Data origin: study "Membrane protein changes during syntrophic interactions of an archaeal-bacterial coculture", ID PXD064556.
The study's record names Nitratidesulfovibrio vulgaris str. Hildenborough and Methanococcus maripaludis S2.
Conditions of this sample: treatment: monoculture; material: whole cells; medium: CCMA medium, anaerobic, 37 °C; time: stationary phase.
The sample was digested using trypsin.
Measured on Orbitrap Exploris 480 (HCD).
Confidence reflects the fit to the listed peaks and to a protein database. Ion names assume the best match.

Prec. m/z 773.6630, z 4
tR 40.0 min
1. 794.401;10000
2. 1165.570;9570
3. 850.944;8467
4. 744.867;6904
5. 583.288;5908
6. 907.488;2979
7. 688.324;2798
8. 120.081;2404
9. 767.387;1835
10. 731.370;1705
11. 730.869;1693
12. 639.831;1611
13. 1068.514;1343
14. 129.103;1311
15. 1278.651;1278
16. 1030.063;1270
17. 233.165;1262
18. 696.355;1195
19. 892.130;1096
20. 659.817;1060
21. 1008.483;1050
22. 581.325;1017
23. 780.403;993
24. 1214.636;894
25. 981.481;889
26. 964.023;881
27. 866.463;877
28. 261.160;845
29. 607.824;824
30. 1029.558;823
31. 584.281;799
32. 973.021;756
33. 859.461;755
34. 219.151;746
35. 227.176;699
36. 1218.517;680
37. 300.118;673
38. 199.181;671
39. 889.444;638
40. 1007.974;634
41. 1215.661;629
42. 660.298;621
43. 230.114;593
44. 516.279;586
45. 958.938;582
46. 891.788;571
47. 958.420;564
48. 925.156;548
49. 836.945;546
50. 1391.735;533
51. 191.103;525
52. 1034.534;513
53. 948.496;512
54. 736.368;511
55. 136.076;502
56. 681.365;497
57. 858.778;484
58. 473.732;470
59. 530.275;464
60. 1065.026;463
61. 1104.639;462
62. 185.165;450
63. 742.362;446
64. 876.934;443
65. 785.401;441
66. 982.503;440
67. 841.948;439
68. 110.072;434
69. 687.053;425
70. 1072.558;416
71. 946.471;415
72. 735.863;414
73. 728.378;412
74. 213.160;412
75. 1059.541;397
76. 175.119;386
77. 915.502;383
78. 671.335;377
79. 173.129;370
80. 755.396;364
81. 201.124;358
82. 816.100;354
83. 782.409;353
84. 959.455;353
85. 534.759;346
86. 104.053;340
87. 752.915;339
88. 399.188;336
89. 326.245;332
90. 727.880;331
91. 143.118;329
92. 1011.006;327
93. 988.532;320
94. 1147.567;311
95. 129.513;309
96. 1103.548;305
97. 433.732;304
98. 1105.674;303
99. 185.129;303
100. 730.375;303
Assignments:
m/z 175.119: y1
m/z 581.325: y4
m/z 696.355: y5
m/z 767.387: y6
m/z 866.463: y7
m/z 433.732: y7^2
m/z 981.481: y8
m/z 1068.514: y9
m/z 534.759: y9^2
m/z 1165.570: y10
m/z 583.288: y10^2
m/z 1278.651: y11
m/z 639.831: y11^2
m/z 1391.735: y12
m/z 752.915: y13^2
m/z 988.532: y18^2
m/z 742.362: b6
m/z 889.444: b7
m/z 473.732: b8^2
m/z 1059.541: b9
m/z 530.275: b9^2
m/z 659.817: b12^2
m/z 688.324: b13^2
m/z 744.867: b14^2
m/z 794.401: b15^2
m/z 850.944: b16^2
m/z 907.488: b17^2
m/z 964.023: b18^2
m/z 1147.567: y10-H2O
m/z 735.863: b14-H2O^2
m/z 785.401: b15-H2O^2
m/z 841.948: b16-H2O^2
m/z 219.151: a2
m/z 185.165: internal LV-CO
m/z 199.181: internal LI-CO
m/z 213.160: internal LV
m/z 227.176: internal LI
m/z 300.118: internal PSD
m/z 326.245: internal LVL
m/z 399.188: internal PSDV
m/z 104.053: imm(M)
m/z 110.072: imm(H)
m/z 120.081: imm(F)
m/z 736.368: b14-H2O^2 13C
Ranked matches:
- FVSDRHFGIGSDGLVLILPSDVADFKMR - 99%
Modified residues: none
Calculated monoisotopic mass: 3090.5961 Da
Intensity explained: 68%
Cleavages seen: 19 of 27
Precursor neutral mass: 3090.623 Da
Order taken from the database: F1-H6, S11-D12, F25-M27